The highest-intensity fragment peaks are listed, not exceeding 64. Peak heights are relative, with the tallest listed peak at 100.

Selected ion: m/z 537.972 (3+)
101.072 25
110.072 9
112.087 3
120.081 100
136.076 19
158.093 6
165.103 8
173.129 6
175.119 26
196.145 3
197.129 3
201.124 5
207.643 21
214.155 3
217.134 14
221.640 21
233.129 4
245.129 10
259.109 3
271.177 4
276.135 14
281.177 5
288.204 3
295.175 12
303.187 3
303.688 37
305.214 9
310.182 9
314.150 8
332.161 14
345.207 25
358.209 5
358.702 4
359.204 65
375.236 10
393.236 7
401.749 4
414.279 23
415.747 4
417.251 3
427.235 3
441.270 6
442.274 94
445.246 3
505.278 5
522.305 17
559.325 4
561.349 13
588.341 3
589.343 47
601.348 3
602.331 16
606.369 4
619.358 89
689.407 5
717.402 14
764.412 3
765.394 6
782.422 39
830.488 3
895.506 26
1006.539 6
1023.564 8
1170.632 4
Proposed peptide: [TMTpro]-HFQIYPFSLR
Posterior probability: 99%
Intensity explained: 84%; Bond coverage: 9 of 9; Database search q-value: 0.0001; Source protein: Ethanolaminephosphotransferase 1 (Selenoi, Q80TA1); Residues: 373-382; Measured neutral mass: 1610.894 Da; Residues the ladder does not order: none
Interpreted peaks: 175.12 y1 | 288.20 y2 | 375.24 y3 | 522.31 y4 | 619.36 y5 | 310.18 y5(2+) | 782.42 y6 | 895.51 y7 | 1023.56 y8 | 1170.63 y9 | 442.27 b1 | 221.64 b1(2+) | 589.34 b2 | 295.18 b2(2+) | 717.40 b3 | 359.20 b3(2+) | 830.49 b4 | 415.75 b4(2+) | 158.09 y1-NH3 | 271.18 y2-NH3 | 358.21 y3-NH3 | 505.28 y4-NH3 | 601.35 y5-H2O | 602.33 y5-NH3 | 764.41 y6-H2O | 765.39 y6-NH3 | 1006.54 y8-NH3 | 414.28 a1 | 561.35 a2 | 689.41 a3 | 173.13 int. SL-CO | 201.12 int. SL | 217.13 int. PF-CO | 245.13 int. PF | 276.14 int. FQ | 314.15 int. PFS-H2O | 332.16 int. PFS | 445.25 int. PFSL | 101.07 imm Q | 110.07 imm H | 112.09 imm R-NH3 | 120.08 imm F | 136.08 imm Y | 305.21 whole tag

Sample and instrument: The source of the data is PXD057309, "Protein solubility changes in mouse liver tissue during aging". The sample was taken from Mus musculus. Experimental condition: run type: fraction series; material: liver; fraction: 15. For digestion, trypsin was used. The peptide ions were fragmented by HCD; the mass spectrometer was Orbitrap Exploris 480.